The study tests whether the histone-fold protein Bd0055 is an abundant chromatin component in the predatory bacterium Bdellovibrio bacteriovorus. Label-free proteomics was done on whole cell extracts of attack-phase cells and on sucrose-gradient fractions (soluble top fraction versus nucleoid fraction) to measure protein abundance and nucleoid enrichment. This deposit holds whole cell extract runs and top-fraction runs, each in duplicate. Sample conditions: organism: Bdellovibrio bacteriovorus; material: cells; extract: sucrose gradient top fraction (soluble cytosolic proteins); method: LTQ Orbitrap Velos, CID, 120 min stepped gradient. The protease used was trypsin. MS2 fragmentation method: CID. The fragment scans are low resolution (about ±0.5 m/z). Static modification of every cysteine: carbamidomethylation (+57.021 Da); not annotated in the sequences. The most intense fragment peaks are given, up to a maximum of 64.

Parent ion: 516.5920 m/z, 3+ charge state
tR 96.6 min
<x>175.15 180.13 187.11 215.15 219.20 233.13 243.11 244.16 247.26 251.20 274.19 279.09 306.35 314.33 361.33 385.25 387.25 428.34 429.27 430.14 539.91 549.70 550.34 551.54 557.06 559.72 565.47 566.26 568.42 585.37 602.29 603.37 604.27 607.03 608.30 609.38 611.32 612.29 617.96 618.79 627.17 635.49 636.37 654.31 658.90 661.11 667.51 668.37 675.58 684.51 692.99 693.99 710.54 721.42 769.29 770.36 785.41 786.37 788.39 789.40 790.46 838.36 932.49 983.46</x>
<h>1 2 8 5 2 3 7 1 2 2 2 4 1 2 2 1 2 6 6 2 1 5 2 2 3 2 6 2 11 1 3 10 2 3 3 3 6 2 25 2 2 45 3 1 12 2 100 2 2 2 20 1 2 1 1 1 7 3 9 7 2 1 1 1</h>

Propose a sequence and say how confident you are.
{"TLVVGHDFNFGADR": "probable"}

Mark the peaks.
187.11 a2, 215.15 b2, 314.33 b3, 565.47 y5, 568.42 y10^2+, 617.96 y11^2+, 667.51 y12^2+

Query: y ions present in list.
y5, y10, y11 and y12.

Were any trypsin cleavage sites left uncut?
None present.

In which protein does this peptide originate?
Riboflavin biosynthesis protein (B9G79_11305, A0A1Z3N9L5, Bdellovibrio bacteriovorus), residues 119 to 132.